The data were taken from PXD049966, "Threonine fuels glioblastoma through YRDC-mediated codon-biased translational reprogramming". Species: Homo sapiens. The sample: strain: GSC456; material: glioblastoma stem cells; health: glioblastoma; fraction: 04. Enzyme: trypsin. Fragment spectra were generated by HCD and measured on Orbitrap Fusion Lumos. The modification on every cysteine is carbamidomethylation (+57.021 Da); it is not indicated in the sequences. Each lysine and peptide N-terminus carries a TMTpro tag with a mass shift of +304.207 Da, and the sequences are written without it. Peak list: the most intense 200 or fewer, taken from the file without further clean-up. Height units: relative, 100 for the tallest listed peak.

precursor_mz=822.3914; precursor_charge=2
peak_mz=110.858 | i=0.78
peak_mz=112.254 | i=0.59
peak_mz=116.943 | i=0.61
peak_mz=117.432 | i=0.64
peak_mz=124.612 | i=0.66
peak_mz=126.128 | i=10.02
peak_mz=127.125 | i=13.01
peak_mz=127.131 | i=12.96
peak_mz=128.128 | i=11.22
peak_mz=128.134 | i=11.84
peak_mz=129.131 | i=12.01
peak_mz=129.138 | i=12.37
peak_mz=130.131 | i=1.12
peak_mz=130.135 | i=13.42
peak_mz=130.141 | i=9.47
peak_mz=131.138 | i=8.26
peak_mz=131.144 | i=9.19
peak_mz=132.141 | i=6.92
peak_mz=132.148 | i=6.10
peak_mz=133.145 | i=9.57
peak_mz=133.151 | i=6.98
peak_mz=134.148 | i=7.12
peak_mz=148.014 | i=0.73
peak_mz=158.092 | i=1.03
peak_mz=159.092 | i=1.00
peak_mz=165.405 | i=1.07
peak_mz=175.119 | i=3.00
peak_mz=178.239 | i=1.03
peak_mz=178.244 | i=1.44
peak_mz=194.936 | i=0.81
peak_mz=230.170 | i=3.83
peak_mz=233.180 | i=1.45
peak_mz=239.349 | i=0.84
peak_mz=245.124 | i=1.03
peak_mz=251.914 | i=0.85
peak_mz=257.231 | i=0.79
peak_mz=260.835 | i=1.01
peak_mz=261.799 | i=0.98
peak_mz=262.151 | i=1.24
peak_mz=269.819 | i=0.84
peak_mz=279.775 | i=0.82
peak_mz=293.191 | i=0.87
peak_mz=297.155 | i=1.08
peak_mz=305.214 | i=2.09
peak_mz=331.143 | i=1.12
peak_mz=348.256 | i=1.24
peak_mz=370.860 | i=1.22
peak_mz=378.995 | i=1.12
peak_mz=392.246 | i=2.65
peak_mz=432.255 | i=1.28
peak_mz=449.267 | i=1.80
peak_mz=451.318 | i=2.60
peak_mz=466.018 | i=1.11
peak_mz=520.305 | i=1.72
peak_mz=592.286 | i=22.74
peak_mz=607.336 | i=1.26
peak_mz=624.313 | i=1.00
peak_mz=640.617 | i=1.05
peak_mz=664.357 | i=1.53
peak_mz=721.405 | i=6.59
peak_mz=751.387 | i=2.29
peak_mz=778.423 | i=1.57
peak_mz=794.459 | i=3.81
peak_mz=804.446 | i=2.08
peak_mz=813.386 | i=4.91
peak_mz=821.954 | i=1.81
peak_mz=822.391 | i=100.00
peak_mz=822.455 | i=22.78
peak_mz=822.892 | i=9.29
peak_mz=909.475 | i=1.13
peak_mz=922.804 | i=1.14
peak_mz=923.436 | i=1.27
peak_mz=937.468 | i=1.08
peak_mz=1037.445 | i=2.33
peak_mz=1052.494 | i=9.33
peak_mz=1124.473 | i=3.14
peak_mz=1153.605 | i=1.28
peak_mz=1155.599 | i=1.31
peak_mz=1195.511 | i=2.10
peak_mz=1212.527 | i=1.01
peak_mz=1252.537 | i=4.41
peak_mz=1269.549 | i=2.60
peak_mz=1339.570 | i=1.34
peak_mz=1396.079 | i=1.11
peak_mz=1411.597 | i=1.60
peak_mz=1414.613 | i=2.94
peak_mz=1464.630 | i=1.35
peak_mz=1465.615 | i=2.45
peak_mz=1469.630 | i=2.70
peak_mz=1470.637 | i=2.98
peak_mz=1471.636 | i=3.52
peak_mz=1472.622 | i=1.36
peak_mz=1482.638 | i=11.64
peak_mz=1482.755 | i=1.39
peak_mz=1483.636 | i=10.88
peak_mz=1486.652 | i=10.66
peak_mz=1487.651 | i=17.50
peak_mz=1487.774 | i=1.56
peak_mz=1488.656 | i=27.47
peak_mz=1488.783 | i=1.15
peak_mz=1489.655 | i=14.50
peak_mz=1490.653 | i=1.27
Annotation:
m/z 126.128: tag reporter
m/z 127.125: tag reporter
m/z 127.131: tag reporter
m/z 128.128: tag reporter
m/z 128.134: tag reporter
m/z 129.131: tag reporter
m/z 129.138: tag reporter
m/z 130.131: tag reporter
m/z 130.135: tag reporter
m/z 130.141: tag reporter
m/z 131.138: tag reporter
m/z 131.144: tag reporter
m/z 132.141: tag reporter
m/z 132.148: tag reporter
m/z 133.145: tag reporter
m/z 133.151: tag reporter
m/z 134.148: tag reporter
m/z 158.092: y1-NH3
m/z 159.092: immonium W
m/z 175.119: y1
m/z 245.124: y2-NH3
m/z 262.151: y2
m/z 305.214: intact tag
m/z 331.143: internal-CGL
m/z 392.246: b1
m/z 432.255: y4
m/z 449.267: b2
m/z 520.305: b3
m/z 592.286: y5
m/z 607.336: b4
m/z 664.357: b5
m/z 751.387: b6
m/z 813.386: precursor-H2O^2
m/z 822.391: precursor^2
m/z 822.892: precursor^2 13C
m/z 909.475: a7
m/z 937.468: b7
m/z 1037.445: y9
m/z 1052.494: b8
m/z 1124.473: y10
m/z 1195.511: y11
m/z 1212.527: b9
m/z 1252.537: y12
m/z 1269.549: b10
Interpretation: SGASGSWDCGLSR (99%)
Modifications: only the fixed ones | Molecular formula: C61[13C]7H107N19[15N]2O24S | Precursor error: -0.7 ppm | Matched intensity: 64% | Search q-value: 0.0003 | From protein: Docking protein 1 (DOK1, Q99704) | Order taken from the database: none